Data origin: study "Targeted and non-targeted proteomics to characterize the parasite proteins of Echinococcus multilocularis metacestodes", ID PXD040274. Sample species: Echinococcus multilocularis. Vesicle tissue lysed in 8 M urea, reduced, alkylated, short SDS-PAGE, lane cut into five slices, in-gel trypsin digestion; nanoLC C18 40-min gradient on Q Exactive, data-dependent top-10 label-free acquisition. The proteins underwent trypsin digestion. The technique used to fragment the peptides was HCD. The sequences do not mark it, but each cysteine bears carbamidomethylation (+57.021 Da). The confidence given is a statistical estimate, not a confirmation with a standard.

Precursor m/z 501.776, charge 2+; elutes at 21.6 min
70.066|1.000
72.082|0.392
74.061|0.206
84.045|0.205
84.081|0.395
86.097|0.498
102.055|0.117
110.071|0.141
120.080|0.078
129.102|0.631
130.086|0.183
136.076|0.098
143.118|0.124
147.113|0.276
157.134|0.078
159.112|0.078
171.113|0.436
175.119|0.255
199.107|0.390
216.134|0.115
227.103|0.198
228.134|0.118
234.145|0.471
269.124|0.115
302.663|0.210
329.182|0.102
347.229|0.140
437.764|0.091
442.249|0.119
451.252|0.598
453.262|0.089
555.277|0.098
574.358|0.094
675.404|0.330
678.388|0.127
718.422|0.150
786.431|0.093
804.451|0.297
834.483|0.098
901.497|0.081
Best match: TPETNLLSK
Certainty: almost certain, 99%
Molecular formula: C43H75N11O16
Matched intensity: 77%
Bond coverage: 7 of 8
Organism: Echinococcus multilocularis
Observed mass: 1001.537 Da
Ions assigned: {"70.066": "Imm-P", "74.061": "a_1", "84.045": "Imm-E-H2O", "84.081": "Imm-K-NH3", "86.097": "Imm-L/I", "102.055": "Imm-E", "129.102": "y_1-H2O", "130.086": "y_1-NH3", "147.113": "y_1", "171.113": "a_2", "199.107": "b_2", "216.134": "y_2-H2O", "227.103": "internal-PE", "228.134": "internal-NL", "234.145": "y_2", "329.182": "internal-TNL", "347.229": "y_3", "442.249": "y_8-H2O²⁺", "451.252": "y_8²⁺", "555.277": "internal-PETNL", "574.358": "y_5", "675.404": "y_6", "786.431": "y_7-H2O", "804.451": "y_7", "901.497": "y_8"}